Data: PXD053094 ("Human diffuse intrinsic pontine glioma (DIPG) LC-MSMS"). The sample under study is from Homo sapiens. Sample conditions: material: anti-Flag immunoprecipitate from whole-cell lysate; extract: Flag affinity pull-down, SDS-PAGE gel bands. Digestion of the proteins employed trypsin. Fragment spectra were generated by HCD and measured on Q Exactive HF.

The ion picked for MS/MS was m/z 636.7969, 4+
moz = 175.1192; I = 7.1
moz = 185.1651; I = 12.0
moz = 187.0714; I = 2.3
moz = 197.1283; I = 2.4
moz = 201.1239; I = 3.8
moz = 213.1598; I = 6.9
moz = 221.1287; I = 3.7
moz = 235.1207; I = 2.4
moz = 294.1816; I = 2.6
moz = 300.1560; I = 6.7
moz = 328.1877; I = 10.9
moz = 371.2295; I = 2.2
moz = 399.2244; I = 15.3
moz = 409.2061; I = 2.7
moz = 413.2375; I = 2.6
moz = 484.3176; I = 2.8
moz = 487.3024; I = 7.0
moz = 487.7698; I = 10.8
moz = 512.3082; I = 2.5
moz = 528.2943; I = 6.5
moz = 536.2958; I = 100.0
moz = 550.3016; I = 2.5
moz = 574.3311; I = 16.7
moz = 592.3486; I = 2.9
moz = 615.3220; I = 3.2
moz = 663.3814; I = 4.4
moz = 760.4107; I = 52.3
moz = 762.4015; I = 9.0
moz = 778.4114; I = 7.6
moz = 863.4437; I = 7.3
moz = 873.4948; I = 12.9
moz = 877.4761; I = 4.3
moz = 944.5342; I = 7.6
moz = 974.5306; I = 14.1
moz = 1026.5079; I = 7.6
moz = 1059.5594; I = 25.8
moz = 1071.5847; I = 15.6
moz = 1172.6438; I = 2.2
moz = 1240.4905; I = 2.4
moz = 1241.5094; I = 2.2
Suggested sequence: FSDHYYGTGETFLYTFSPHFK
Probability: 0.90
Lower-ranked matches: none
Modifications: none
Formula: C123H158N26O34
Mass error: +5.9 ppm
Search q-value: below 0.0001
Species: Homo sapiens
Measured neutral mass: 2543.158 Da
Order not shown by the fragments: F1-L13, P18-H19, F20-K21
Peak assignments:
| m/z | ion |
|---|---|
| 762.4015 | y(6) |
| 1026.5079 | y(8) |
| 863.4437 | y(7) |
| 528.2943 | y(4) |
| 615.3220 | y(5) |
| 294.1816 | y(2) |
| 1240.4905 | b(11)-H2O |